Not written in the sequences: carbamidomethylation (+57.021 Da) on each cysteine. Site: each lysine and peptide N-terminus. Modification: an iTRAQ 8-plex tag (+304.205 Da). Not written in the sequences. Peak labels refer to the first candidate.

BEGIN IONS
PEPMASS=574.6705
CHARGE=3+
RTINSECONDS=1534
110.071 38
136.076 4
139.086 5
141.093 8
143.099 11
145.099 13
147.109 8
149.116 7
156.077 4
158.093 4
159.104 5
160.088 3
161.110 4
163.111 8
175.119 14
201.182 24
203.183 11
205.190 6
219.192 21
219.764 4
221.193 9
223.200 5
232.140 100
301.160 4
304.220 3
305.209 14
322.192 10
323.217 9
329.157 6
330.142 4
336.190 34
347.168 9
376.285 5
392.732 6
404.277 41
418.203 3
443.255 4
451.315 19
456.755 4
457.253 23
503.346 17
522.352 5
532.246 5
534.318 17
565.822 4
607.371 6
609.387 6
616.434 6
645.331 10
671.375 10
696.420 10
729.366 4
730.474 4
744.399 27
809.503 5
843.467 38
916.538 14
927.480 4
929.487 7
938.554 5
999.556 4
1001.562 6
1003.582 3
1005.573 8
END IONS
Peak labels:
451.315  y1
522.352  y2
609.387  y3
696.420  y4
809.503  y5
938.554  y6
534.318  b3
671.375  b4
336.190  b4++
392.732  b5++
457.253  b6++
110.071  H immonium
305.209  cleaved tag
Interpretation: TGAHIEISSAK (secure, 99%)
Mods: only the fixed ones
Formula: C61[13C]14H128N20[15N]2O23
Monoisotopic mass: 1720.9933 Da
Precursor mass error: -2.1 ppm
Bond coverage: 8 of 10
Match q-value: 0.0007
Measured neutral mass: 1720.990 Da

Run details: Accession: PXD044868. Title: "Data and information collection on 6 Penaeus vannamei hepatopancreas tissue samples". The sample was prepared from Penaeus vannamei. Recorded for this sample: material: hepatopancreas; treatment: white spot syndrome virus infection; time: 12 h post infection. The proteins were cleaved with trypsin. Instrument | Q Exactive HF.